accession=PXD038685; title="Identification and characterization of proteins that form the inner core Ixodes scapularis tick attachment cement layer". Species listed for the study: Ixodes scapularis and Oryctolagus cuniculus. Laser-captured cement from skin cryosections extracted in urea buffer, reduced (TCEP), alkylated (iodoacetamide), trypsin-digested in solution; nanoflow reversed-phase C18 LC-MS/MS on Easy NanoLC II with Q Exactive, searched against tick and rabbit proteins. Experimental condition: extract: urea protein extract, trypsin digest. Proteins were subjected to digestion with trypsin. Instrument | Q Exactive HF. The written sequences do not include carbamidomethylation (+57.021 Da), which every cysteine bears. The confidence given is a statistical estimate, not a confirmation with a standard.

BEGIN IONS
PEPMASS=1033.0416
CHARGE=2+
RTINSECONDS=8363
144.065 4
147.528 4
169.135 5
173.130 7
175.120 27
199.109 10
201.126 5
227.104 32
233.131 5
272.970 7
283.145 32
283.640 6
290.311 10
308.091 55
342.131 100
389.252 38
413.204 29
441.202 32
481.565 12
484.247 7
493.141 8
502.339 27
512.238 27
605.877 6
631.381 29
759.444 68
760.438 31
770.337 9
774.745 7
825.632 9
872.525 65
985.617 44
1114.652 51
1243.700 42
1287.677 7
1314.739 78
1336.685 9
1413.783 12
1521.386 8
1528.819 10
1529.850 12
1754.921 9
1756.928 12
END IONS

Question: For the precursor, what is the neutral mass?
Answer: In daltons, 2064.069, from (m/z − 1.00728) × 2.

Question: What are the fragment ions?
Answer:
342.131: internal-PED
1314.739: y11
759.444: y6
872.525: y7
1114.652: y9
985.617: y8
1243.700: y10
389.252: y3
227.104: internal-PE
441.202: internal-PEDV
283.145: a2
631.381: y5
512.238: internal-PEDVA
502.339: y4
175.120: y1
1413.783: y12
1528.819: y13
199.109: internal-PE-CO
1754.921: y15

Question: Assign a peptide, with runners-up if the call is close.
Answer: FYPEDVAEELIQEITLR
P(correct): 0.90

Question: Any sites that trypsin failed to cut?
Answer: None.

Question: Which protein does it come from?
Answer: Moesin/ezrin/radixin homolog 1 (IscW_ISCW021858, B7Q5K4, Ixodes scapularis), residues 84 to 100.

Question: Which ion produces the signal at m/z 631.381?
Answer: Identity of m/z 631.381: y5 - the last 5 residues (EITLR), charge 1+.